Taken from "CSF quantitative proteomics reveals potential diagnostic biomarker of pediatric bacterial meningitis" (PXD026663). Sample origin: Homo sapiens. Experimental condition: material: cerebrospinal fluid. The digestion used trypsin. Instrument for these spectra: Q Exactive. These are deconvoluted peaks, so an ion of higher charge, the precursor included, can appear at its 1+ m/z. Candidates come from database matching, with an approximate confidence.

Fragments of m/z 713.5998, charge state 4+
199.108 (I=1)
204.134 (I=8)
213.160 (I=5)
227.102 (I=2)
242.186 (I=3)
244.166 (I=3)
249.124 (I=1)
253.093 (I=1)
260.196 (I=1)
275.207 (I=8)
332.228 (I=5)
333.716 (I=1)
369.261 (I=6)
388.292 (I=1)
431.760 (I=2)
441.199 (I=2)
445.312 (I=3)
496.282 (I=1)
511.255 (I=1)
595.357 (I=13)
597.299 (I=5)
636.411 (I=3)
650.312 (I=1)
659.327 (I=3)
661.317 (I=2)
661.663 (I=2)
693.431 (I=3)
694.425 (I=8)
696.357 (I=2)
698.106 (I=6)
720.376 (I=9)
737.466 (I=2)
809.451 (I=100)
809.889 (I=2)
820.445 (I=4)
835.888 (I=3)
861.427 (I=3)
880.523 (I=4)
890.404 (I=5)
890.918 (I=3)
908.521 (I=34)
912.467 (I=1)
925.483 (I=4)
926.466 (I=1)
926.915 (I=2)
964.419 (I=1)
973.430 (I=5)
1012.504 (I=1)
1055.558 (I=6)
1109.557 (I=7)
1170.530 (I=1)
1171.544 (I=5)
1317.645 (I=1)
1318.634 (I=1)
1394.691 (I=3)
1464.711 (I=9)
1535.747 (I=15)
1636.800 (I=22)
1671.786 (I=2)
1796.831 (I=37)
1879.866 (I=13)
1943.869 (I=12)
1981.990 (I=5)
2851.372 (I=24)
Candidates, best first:
#1 LVRPEVDVM(ox)C(cam)TAFHDNEETFLKK(cam): 20%
#2 LVRPEVDVM(ox)C(cam)TAFH(cam)DNEETFLKK: 15%
#3 LVRPEVDVM(ox)C(cam)TAFHDNEETFLK(cam)K: 15%
#4 LVRPEVDVM(ox)C(cam)TAFHDNEE(cam)TFLKK: 10%
Observed mass: 2850.370 Da
Fragment assignments (best match):
mz,ion
809.451,b7
1796.831,y14
908.521,b8
2851.372,precursor
1636.800,y13
1535.747,y12
595.357,b5
1879.866,y15-CH4SO
1943.869,y15
1464.711,y11
694.425,b6
204.134,y1
369.261,b3
1055.558,b9
890.404,y14-NH3++
332.228,y2
213.160,b2
880.523,a8
659.327,y10++
242.186,internal-LK
693.431,y5
445.312,y3
1671.786,b14
441.199,internal-PEVD
227.102,internal-PE
1317.645,y10
199.108,internal-PE-CO
253.093,internal-HD
249.124,internal-TF
650.312,b11-NH3++